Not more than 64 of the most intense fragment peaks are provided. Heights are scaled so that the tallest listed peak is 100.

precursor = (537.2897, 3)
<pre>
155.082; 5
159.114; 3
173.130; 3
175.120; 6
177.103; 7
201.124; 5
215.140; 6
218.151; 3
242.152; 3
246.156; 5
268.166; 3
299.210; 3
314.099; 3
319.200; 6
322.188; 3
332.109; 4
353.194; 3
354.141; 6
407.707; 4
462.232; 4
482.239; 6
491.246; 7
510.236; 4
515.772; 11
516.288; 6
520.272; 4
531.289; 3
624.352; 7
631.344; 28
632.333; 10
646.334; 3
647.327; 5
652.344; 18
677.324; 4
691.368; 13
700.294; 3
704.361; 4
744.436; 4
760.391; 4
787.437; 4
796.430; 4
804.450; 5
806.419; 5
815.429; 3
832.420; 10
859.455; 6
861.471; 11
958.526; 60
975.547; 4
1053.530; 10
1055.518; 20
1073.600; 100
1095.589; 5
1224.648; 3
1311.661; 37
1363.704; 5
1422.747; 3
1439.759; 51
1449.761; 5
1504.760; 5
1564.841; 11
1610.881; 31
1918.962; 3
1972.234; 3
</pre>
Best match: (cam)-IKSEHPGLSIGDTAK (toss-up) or IK(cam)SEHPGLSIGDTAK (toss-up)
The doubt is over which residue is modified.
Protein: High mobility group protein B2 (HMGB2, P26583); Organism: Homo sapiens; Measured neutral mass: 1608.847 Da
Fragment annotation, taking the likeliest candidate: y10 958.526; y14 1439.759; y13 1311.661; b5 652.344; y7 691.368; y9 861.471; a5 624.352; y5 491.246; int(SEH) 354.141; y3 319.200; int(KSEH) 482.239; y11 1095.589; y2-NH3 201.124; b7 806.419; y8 804.450; y13-H2O++ 647.327; y2 218.151; precursor-H2O+++ 531.289; int(PGL) 268.166; b12++ 646.334; b2 299.210

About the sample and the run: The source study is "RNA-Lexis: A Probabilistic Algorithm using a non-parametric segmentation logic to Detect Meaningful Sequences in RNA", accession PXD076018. organism=Homo sapiens. The digesting enzyme was trypsin. Measured on Orbitrap Exploris 480. Peaks come from MaxQuant's processed lists, in which most multiply charged fragments are given as 1+.